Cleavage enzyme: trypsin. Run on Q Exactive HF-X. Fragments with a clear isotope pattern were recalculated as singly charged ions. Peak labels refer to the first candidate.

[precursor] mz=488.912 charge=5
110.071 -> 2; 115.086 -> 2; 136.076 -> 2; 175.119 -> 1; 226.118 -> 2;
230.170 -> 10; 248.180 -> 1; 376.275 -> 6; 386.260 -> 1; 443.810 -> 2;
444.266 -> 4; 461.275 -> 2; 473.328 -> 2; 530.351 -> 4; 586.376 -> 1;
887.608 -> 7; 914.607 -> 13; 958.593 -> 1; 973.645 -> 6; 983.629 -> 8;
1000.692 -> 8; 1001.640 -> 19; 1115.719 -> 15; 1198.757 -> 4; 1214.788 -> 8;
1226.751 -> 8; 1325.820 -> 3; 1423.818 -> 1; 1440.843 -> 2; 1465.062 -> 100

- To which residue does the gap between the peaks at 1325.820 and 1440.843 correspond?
  The separation is 115.023, consistent with aspartate (D) at residue mass 115.027.

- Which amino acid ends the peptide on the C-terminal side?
  Lysine [K].

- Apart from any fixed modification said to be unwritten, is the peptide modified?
  Yes, a TMT 6/10/11-plex tag on the N-terminus, a TMT 6/10/11-plex tag on K4, a TMT 6/10/11-plex tag on K11 and a TMT 6/10/11-plex tag on K14.

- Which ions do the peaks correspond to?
  376.275 → y1
473.328 → y2
530.351 → y3
887.608 → y4
1000.692 → y5
1115.719 → y6
1214.788 → y7
444.266 → b2
914.607 → b4
1001.640 → b5
1226.751 → b7
1325.820 → b8
1440.843 → b9
983.629 → b5-H2O
1423.818 → b9-NH3
973.645 → a5
1198.757 → a7
226.118 → internal PQ
586.376 → internal DLK(+229.16)
230.170 → intact tag

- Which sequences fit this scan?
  {"(+229.16)-VDLK(+229.16)SPQVDIK(+229.16)GPK(+229.16)": "firm, 99%"}

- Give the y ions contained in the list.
  y1, y2, y3, y4, y5, y6 and y7.